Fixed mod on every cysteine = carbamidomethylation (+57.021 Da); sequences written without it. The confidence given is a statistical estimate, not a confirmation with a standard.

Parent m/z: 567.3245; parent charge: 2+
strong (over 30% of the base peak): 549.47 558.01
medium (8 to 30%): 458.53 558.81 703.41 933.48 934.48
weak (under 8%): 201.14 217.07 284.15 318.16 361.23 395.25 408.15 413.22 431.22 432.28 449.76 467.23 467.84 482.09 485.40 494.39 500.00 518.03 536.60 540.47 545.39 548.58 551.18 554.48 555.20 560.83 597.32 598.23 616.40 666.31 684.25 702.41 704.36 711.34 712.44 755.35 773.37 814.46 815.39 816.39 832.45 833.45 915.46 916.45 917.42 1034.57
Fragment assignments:
ion	m/z
y3 +TLK	361.23
y4 +A	432.28
y5 +L	545.39
y6 +A	616.40
y7 +S	703.41
y8 +E	832.45
y9 +T	933.48
y9++	467.23
y10++ +T	518.03
b2 +VT	201.14
b7	702.41
b8 +A	773.37
y8-H2O	814.46
y8-NH3	815.39
y9-NH3	916.45
y9-H2O++	458.53
p-H2O++	558.01
y7 isotope	704.36
y8-NH3 isotope	816.39
y8 isotope	833.45
y9-NH3 isotope	917.42
y9 isotope	934.48
Assignment: VTTESALATLK
ID confidence: almost certain, 99%
Molecular formula: C49H88N12O18; Matched intensity: 50%; Cleavages seen: 8 of 10; Protein: Isocitrate dehydrogenase [NADP] (KP509_21G023100, A0A8T2SA62); Position in protein: 59-69; Neutral mass: 1132.634 Da; Order taken from the database: T9-K11

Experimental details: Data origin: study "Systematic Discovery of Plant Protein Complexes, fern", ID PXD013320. The sample was sourced from Ceratopteris richardii. Sample details: run type: fraction series; material: frond extract; extract: native extract, size exclusion chromatography. The digesting enzyme was trypsin. Acquisition was done on Orbitrap Fusion. Fragments were measured at unit resolution, so match them within 0.5 m/z.